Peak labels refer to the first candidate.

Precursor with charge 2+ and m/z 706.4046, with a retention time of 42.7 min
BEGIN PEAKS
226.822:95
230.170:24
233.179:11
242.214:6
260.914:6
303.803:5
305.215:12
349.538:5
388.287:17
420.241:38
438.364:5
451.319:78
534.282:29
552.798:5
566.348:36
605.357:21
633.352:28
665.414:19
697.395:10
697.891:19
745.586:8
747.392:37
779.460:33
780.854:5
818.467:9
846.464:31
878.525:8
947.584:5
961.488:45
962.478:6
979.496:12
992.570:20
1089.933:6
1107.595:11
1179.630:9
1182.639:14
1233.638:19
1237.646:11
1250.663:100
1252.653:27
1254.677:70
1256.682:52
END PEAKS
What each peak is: cleaved tag 305.215, b1 420.241, y1 451.319, b2 534.282, y2 566.348, a3 605.357, b3 633.352, y3 665.414, prec-H2O++ 697.395, prec-NH3++ 697.891, b4 747.392, y4 779.460, a5 818.467, b5 846.464, y5 878.525, b6 961.488, y6 992.570
Possible sequences:
- (tmtpro)-DNVNVDK(tmtpro) (confident)
Modified residues: a TMTpro tag on the N-terminus and a TMTpro tag on K7
Elemental formula: C48[13C]14H104N12[15N]4O20
Calculated mass: 1410.7964 Da
Share of listed intensity explained: 47%
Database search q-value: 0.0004
Source protein: DNA gyrase subunit B (gyrB, Q6MRR8)
Location: 485-491
Stretches of unproven order: none

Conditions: The sample derives from Bdellovibrio bacteriovorus HD100. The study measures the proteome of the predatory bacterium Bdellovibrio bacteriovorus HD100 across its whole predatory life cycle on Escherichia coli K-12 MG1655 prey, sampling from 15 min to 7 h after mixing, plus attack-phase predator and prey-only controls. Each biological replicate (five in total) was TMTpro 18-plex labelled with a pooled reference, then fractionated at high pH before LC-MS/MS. Cell pellets boiled in SDS/DTT, SP3 cleanup, trypsin digestion, TMTpro 18-plex labelling with pooled reference, high-pH reversed-phase prefractionation into 9 pools, nano-LC C18 DDA on Orbitrap with HCD. Sample details: strain: HD100 and K-12 MG1655; material: cell pellet; genotype: wild type; medium: Ca/HEPES buffer. The peptides result from digestion with trypsin. Spectrometer: Orbitrap Fusion Lumos.